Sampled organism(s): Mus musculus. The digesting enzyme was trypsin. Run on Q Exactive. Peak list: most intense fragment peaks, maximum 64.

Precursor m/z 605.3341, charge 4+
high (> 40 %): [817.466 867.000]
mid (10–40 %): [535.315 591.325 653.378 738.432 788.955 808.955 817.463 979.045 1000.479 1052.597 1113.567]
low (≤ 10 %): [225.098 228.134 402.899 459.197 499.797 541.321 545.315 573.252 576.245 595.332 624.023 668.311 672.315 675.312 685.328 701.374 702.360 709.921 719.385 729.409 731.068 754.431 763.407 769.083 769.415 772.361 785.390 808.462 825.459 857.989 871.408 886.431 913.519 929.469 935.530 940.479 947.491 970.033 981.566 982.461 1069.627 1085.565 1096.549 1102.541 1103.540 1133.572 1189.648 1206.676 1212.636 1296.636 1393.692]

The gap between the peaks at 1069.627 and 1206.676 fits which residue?
The peaks are 137.049 apart, matching histidine (H) with residue mass 137.059.

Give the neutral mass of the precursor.
Neutral mass = 4 × (m/z − 1.00728) = 2417.307 Da.

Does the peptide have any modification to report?
No modifications to list.

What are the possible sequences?
LNSFSHVGTGIVHAINNVVRGAR
Match confidence: 0.99

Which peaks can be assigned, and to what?
int(SH) = 225.098, b(2) = 228.134, y(11)^3 = 402.899, int(SFSH) = 459.197, y(9)^2 = 499.797, y(10)^2 = 535.315, y(5)-NH3 = 541.321, y(16)^3 = 545.315, y(11)-NH3^2 = 595.332, y(18)^3 = 624.023, y(12)^2 = 653.378, b(6)-H2O = 668.311, b(14)-NH3^2 = 702.360, y(13)^2 = 709.921, y(21)^3 = 731.068, y(14)^2 = 738.432, y(7)-NH3 = 754.431, y(22)^3 = 769.083, y(22)^3 isotope = 769.415, b(7) = 785.390, y(15)^2 = 788.955, y(16)-H2O^2 = 808.462, y(16)-NH3^2 = 808.955, y(16)^2 = 817.466, y(17)-H2O^2 = 857.989, y(17)^2 = 867.000, y(18)^2 = 935.530, y(19)-H2O^2 = 970.033, y(19)^2 = 979.045, y(9)-NH3 = 981.566, b(10) = 1000.479, y(10) = 1069.627, b(11)-NH3 = 1096.549, b(11) = 1113.567, y(11)-NH3 = 1189.648, y(11) = 1206.676, b(12) = 1212.636

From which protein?
Collagen alpha-2(VI) chain (Col6a2, Q02788), residues 926 to 948.

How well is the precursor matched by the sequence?
From the calculated m/z, 605.3333, an error of +1.4 ppm follows.

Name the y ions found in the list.
y9, y10, y11, y12, y13, y14, y15, y16, y17, y18, y19, y21 and y22.

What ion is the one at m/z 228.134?
The annotation at m/z 228.134 is b(2), which stands for the first 2 residues (LN), charge 1+.